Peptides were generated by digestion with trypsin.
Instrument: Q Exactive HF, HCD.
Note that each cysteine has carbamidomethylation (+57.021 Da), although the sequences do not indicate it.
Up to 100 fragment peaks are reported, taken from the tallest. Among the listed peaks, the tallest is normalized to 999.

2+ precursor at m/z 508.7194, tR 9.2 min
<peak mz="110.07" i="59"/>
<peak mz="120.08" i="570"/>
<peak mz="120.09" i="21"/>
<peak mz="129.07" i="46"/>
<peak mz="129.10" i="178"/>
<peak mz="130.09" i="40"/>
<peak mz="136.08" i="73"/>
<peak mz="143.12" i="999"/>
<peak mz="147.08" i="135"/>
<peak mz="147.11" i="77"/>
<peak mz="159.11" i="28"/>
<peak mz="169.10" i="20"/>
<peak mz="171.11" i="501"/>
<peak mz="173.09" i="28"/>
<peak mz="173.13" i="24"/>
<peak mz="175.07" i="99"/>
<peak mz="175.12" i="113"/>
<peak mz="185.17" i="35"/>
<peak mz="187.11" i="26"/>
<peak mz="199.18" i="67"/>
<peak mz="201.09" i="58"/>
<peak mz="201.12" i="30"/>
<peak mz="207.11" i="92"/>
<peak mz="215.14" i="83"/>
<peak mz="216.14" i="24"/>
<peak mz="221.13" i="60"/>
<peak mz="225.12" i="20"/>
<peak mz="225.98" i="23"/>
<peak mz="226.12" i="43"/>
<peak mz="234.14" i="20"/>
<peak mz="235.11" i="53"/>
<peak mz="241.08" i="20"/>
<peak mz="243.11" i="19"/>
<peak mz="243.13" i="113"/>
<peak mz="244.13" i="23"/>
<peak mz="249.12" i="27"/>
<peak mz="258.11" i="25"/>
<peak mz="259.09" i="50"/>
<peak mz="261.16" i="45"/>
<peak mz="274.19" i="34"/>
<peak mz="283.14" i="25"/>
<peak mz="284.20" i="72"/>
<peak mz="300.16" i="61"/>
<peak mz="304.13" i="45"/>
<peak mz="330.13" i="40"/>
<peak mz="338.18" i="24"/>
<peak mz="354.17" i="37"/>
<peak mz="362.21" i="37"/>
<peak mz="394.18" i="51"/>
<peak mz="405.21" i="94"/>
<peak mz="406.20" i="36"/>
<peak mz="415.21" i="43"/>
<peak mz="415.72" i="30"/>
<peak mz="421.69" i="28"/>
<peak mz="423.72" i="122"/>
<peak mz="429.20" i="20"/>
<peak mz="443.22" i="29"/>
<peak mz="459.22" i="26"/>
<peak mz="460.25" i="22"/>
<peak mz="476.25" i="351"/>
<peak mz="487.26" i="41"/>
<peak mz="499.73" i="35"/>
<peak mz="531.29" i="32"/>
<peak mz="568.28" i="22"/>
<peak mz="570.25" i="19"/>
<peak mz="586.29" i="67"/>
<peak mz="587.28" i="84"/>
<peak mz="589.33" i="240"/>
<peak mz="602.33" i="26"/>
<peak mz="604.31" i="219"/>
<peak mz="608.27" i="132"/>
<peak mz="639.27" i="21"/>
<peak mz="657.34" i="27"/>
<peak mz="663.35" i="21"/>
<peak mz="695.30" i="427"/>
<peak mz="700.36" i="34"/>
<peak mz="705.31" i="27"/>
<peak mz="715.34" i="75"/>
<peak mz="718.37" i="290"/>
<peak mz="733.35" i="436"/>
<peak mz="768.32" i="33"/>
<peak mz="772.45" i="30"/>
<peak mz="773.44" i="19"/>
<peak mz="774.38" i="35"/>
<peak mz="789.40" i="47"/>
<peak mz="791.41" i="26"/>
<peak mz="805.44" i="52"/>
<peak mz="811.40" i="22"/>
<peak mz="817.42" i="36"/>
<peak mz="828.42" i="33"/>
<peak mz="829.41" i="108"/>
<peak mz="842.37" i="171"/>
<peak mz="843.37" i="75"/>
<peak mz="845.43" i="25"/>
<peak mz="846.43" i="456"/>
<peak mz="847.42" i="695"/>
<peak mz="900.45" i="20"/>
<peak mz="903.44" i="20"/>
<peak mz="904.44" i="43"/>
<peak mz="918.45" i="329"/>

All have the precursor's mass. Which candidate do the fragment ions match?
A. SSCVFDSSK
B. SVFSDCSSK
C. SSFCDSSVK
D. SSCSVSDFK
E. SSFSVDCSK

E fits best. Count the b and y ions that match: 5 for A, 3 for B, 5 for C, 4 for D and 8 for E.

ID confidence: 0.99
Fragment annotation: 120.08 F immonium, 129.10 y1-H2O, 130.09 y1-NH3, 147.08 a2, 147.11 y1, 175.07 b2, 216.14 y2-H2O, 234.14 y2, 304.13 b3-H2O, 394.18 y3, 421.69 y7++, 608.27 y5, 695.30 y6, 842.37 y7
Likely co-fragmented peptide: GILEQNTNK/2 at m/z 508.77, with 171.11 b2, 261.16 y2, 284.20 b3, 362.21 y3, 476.25 y4, 604.31 y5, 733.35 y6, 846.43 y7